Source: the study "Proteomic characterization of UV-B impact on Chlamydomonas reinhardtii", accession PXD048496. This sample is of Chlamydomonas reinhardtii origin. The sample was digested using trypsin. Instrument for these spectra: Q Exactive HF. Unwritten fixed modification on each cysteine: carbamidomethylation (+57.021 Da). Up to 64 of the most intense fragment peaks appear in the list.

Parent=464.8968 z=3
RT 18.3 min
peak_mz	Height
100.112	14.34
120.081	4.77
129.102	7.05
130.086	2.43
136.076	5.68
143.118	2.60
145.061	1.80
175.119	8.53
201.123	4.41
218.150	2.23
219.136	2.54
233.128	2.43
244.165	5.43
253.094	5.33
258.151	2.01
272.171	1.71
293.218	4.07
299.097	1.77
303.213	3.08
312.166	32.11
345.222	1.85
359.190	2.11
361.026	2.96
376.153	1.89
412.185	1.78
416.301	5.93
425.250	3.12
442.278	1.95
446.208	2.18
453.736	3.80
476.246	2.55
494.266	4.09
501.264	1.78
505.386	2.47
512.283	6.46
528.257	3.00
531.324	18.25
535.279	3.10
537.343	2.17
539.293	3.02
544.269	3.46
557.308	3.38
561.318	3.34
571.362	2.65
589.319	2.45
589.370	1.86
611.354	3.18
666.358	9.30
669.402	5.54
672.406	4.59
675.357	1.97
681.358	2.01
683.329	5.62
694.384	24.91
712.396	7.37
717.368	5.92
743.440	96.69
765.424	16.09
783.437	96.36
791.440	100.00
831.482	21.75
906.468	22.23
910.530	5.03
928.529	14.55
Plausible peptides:
#1 GDGSGLDPYDLKR: 99%
Theoretical neutral mass: 1391.6681 Da
Precursor error: +0.3 ppm
Intensity explained: 30%
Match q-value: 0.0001
Source protein: RNA cytidine acetyltransferase (CHLRE_03g192850v5, A0A2K3DYI2)
Protein positions: 855-867
Species: Chlamydomonas reinhardtii
Observed mass: 1391.669 Da
Stretches of unproven order: G1-L6
Marked peaks: y1 = 175.119, y2 = 303.213, y3 = 416.301, y4 = 531.324, y5 = 694.384, y6 = 791.440, y7 = 906.468, y7^2 = 453.736, b4-H2O = 299.097, a2 = 145.061, imm. Y = 136.076